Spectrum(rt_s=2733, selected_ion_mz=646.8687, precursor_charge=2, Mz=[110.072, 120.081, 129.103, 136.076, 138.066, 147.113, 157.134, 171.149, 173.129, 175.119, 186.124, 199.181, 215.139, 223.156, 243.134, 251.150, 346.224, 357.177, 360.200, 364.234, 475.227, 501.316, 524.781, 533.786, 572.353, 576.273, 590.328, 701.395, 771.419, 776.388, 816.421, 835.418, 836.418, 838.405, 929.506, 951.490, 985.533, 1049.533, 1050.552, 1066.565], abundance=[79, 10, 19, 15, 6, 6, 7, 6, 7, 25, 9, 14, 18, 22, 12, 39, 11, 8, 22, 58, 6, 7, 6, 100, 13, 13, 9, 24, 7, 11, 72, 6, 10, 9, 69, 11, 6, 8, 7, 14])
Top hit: LLHLDEAAIAAR, 0.99
PTMs: none
Formula: C57H97N17O17
Precursor mass error: -1.5 ppm
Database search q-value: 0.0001
Neutral mass: 1291.723 Da
Residues the ladder does not order: A8-A11
Peak labels: 175.12 = y1 +R, 501.32 = y5, 572.35 = y6 +A, 701.40 = y7 +E, 816.42 = y8 +D, 929.51 = y9 +L, 1066.57 = y10 +H, 533.79 = y10 2+, 590.33 = y11 2+ +L, 364.23 = b3 +LLH, 1049.53 = y10-NH3, 524.78 = y10-H2O 2+, 346.22 = b3-H2O, 199.18 = a2, 223.16 = int LH-CO, 251.15 = int LH, 110.07 = immonium H

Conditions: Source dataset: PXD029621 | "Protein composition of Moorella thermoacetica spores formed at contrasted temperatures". The sample analysed here came from Moorella thermoacetica ATCC 39073. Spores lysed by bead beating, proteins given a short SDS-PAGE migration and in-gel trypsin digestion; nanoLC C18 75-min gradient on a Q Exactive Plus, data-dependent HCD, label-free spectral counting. Sample details: strain: ATCC 39073; material: spores; treatment: sporulation at 55 °C; medium: meat liver agar; extract: total spore protein extract. Enzyme: trypsin. Instrument and fragmentation method: Exactive Plus, HCD.